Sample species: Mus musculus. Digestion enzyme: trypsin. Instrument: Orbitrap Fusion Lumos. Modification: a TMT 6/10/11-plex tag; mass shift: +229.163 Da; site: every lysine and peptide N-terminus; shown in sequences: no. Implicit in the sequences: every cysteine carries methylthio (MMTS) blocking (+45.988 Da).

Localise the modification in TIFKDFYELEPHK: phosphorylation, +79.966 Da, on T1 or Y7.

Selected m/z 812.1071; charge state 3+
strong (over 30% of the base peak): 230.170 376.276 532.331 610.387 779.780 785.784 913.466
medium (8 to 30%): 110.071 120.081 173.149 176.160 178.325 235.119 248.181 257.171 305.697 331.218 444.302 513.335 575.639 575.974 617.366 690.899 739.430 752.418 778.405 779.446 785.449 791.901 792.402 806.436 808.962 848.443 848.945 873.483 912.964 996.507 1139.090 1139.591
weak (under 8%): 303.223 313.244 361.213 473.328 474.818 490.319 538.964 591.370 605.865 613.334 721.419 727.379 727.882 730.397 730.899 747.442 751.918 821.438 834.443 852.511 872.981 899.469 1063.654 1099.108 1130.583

Compatible with b1 at 331.218, b2 at 444.302 and b5^2 at 532.331: Y7. Not compatible: T1. The location is Y7: TIFKDFY[Phospho]ELEPHK.

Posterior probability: 0.99
Peak identities: 110.07 imm. H, 120.08 imm. F, 230.17 whole tag, 235.12 int(PH), 257.17 y2^2, 303.22 a1, 305.70 y3^2, 331.22 b1, 361.21 y4-18^2, 376.28 y1, 444.30 b2, 474.82 b4^2, 513.34 y2, 532.33 b5^2, 591.37 b3, 605.87 b6^2, 610.39 y3, 721.42 y4-18, 727.38 b7^2, 727.88 b7^2 iso1, 739.43 y4, 779.45 p-98^3, 791.90 b8^2, 792.40 b8^2 iso1, 806.44 p-17^3, 848.44 b9^2, 848.95 b9^2 iso1, 852.51 y5, 912.96 b10^2, 913.47 y10-18^2, 1063.65 b5